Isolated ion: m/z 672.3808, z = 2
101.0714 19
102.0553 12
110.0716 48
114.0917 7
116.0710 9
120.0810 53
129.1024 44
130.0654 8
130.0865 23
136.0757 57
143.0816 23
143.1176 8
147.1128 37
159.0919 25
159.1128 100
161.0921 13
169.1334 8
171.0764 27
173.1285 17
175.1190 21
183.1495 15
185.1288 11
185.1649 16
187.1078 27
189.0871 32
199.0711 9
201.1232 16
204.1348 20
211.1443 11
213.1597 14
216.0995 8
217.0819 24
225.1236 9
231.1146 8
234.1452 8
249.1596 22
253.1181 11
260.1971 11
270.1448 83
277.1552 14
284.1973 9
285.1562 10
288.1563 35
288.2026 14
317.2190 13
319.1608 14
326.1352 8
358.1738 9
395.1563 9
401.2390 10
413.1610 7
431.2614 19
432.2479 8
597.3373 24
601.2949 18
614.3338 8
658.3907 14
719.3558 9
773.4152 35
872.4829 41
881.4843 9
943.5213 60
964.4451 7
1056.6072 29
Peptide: STVLAVDNLNGIK, probability 99%
Chemical formula: C58H102N16O20
Error: +1.1 ppm
Protein match: RNA-binding motif protein, X-linked 2 (cg10466, Q9VIS0)
Protein positions: 87-99
Order not shown by the fragments: S1-T2, N8-L9
Peaks accounted for:
101.0714 19 none
102.0553 12 none
110.0716 48 none
114.0917 7 none
116.0710 9 none
120.0810 53 none
129.1024 44 y1-H2O
130.0654 8 none
130.0865 23 y1-NH3
136.0757 57 none
143.0816 23 none
143.1176 8 none
147.1128 37 y1
159.0919 25 none
159.1128 100 none
161.0921 13 a2
169.1334 8 none
171.0764 27 b2-H2O
173.1285 17 none
175.1190 21 none
183.1495 15 none
185.1288 11 none
185.1649 16 none
187.1078 27 none
189.0871 32 b2
199.0711 9 none
201.1232 16 none
204.1348 20 none
211.1443 11 none
213.1597 14 none
216.0995 8 none
217.0819 24 none
225.1236 9 none
231.1146 8 none
234.1452 8 none
249.1596 22 none
253.1181 11 none
260.1971 11 y2
270.1448 83 b3-H2O
277.1552 14 none
284.1973 9 int VLA
285.1562 10 int LNG
288.1563 35 b3
288.2026 14 none
317.2190 13 y3
319.1608 14 none
326.1352 8 none
358.1738 9 none
395.1563 9 none
401.2390 10 b4
413.1610 7 none
431.2614 19 y4
432.2479 8 none
597.3373 24 none
601.2949 18 none
614.3338 8 none
658.3907 14 y6
719.3558 9 none
773.4152 35 y7
872.4829 41 y8
881.4843 9 none
943.5213 60 y9
964.4451 7 none
1056.6072 29 y10

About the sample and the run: The sample was sourced from Drosophila melanogaster. Protease for the digest: trypsin. Instrument: Q Exactive, HCD.